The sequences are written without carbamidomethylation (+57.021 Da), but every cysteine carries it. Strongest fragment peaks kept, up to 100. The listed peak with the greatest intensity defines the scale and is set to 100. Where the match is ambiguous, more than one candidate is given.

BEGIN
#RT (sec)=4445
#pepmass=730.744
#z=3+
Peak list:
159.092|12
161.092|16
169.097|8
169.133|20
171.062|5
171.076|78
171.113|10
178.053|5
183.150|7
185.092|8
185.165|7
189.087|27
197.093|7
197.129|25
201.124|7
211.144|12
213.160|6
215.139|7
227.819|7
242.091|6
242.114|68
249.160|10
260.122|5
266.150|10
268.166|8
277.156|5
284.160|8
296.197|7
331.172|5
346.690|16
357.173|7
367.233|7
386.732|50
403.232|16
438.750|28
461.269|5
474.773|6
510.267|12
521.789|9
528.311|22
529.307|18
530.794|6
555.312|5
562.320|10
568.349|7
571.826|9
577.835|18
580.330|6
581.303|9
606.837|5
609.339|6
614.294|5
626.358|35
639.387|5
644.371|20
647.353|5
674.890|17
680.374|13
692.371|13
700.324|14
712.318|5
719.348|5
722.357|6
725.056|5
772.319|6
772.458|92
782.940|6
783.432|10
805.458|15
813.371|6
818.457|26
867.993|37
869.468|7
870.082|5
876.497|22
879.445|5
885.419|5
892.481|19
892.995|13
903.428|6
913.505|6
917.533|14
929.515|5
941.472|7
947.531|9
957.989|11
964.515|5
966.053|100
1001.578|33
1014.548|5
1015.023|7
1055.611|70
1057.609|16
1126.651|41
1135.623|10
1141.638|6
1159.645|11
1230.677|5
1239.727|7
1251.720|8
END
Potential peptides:
- STAPVVASTHIAPSVPLTSQVK	confident, 99%
Mods: none | Monoisotopic mass: 2189.2056 Da | Intensity explained: 64% | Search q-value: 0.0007 | Taxon: Pristionchus pacificus | Observed mass: 2189.210 Da | Order not fixed by the main ion series: S1-T2, S8-H10, P13-V15, P16-L17, S19-K22
Identified fragments: 461.269 y4 | 562.320 y5 | 772.458 y7 | 386.732 y7^2 | 1055.611 y10 | 528.311 y10^2 | 1126.651 y11 | 1239.727 y12 | 782.940 y15^2 | 818.457 y16^2 | 867.993 y17^2 | 917.533 y18^2 | 966.053 y19^2 | 644.371 y19^3 | 1001.578 y20^2 | 189.087 b2 | 260.122 b3 | 357.173 b4 | 555.312 b6 | 626.358 b7 | 1135.623 b12 | 680.374 y13-17^2 | 171.076 b2-18 | 242.114 b3-18 | 964.515 b20-17^2 | 161.092 a2 | 725.056 prec-17^3 | 169.097 int. AP | 169.133 int. PV-28 | 171.113 int. VA | 183.150 int. PL-28 | 185.092 int. PS | 197.129 int. PV | 211.144 int. PL | 215.139 int. LT | 266.150 int. PSV-18 | 268.166 int. APV | 284.160 int. PSV | 296.197 int. PVV | 367.233 int. APVV

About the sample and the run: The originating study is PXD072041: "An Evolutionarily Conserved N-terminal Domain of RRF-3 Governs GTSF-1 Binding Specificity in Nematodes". Organisms in this study: Caenorhabditis briggsae and Pristionchus pacificus. The sample: material: whole animals (gravid adults); genotype: wild type; treatment: IgG control (rabbit IgG); time: adult; extract: immunoprecipitation. Enzymatic digestion was performed using trypsin. Acquisition details: instrument Q Exactive Plus, fragmentation HCD.